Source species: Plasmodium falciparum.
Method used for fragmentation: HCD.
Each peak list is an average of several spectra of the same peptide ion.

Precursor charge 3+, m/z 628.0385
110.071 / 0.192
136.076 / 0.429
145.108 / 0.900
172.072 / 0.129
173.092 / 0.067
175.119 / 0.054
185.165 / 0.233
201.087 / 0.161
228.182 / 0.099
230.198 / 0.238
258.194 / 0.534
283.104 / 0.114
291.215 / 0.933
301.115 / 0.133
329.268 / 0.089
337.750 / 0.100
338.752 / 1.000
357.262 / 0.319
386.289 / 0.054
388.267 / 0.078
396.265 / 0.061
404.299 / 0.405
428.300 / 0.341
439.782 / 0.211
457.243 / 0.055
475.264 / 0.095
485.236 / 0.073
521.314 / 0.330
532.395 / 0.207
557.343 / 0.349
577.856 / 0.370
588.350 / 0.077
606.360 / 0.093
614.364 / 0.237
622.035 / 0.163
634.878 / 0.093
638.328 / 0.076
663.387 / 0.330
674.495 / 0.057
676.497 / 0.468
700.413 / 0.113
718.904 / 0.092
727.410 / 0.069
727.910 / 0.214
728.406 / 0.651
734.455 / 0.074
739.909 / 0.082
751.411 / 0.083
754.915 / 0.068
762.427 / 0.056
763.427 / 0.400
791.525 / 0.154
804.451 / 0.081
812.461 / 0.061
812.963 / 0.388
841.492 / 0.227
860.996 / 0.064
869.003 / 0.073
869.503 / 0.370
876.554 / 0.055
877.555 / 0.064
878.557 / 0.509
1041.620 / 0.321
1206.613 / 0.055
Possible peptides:
1. (itraq4)-LVAEGNLYSDK(itraq4)IK(itraq4) (0.99)
Modifications: an iTRAQ 4-plex tag on the N-terminus, an iTRAQ 4-plex tag on K11 and an iTRAQ 4-plex tag on K13
Theoretical neutral mass: 1881.0937 Da
Bond coverage: 12 of 12
Marked peaks: {"338.752": "y3++", "291.215": "y1", "145.108": "intact tag", "728.406": "b6", "258.194": "b1", "878.557": "y5", "676.497": "y3", "136.076": "Imm-Y", "404.299": "y2", "763.427": "y11++", "812.963": "y12++", "577.856": "y7++", "557.343": "b4", "428.300": "b3", "521.314": "y6++", "663.387": "y9++", "1041.620": "y6", "357.262": "b2", "230.198": "a1", "614.364": "b5", "841.492": "b7", "727.910": "y10++", "439.782": "y5++", "622.035": "parent-H2O+++", "201.087": "internal-AE", "791.525": "y4", "301.115": "internal-EGN", "172.072": "internal-GN", "283.104": "internal-EGN-H2O", "700.413": "a6", "475.264": "internal-SDK(itraq4)", "634.878": "y8++", "718.904": "y10-H2O++", "329.268": "a2", "739.909": "b11++", "804.451": "y12-NH3++", "588.350": "internal-SDK(itraq4)I", "638.328": "internal-YSDK(itraq4)", "754.915": "y11-NH3++", "173.092": "internal-AE-CO", "396.265": "y4++", "1206.613": "b10", "386.289": "y2-H2O"}